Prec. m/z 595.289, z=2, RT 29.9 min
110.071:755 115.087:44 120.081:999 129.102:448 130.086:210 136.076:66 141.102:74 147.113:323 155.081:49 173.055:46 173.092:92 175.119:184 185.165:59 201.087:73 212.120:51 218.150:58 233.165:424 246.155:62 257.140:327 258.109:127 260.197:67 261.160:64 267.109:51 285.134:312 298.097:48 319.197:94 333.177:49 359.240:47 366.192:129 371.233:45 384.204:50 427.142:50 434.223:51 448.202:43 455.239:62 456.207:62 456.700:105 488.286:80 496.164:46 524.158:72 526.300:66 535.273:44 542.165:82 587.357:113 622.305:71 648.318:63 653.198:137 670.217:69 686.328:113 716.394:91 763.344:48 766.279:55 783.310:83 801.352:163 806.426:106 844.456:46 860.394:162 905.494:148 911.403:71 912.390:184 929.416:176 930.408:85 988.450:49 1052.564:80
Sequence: FLQDC(+57.02)HELK
Match confidence: firm
Modifications: carbamidomethylation on C5; Monoisotopic mass: 1188.5597 Da; Share of listed intensity explained: 54%; Cleavages seen: 6 of 8; Observed mass: 1188.563 Da; Stretches of unproven order: F1-L2, H6-E7
What each peak is:
- 147.11: y1
- 260.20: y2
- 526.30: y4
- 686.33: y5
- 801.35: y6
- 929.42: y7
- 261.16: b2
- 129.10: y1-H2O
- 130.09: y1-NH3
- 371.23: y3-H2O
- 911.40: y7-H2O
- 912.39: y7-NH3
- 456.21: y7-H2O²⁺
- 456.70: y7-NH3²⁺
- 233.17: a2
- 267.11: internal-HE
- 298.10: internal-C(+57.02)H
- 427.14: internal-C(+57.02)HE
- 542.17: internal-DC(+57.02)HE
- 110.07: immonium H
- 120.08: immonium F
Probable co-eluting peptide: DGGNQEVEIAR [z=2] - b2 173.06, y1 175.12, y2 246.16, y3 359.24, y4 488.29, y6 716.39, y7 844.46

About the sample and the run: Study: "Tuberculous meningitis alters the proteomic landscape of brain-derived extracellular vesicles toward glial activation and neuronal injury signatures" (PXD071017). The sample originates from Oryctolagus cuniculus. The sample: material: brain-derived extracellular vesicles. Cleaved with trypsin. Which instrument? Orbitrap Exploris 240.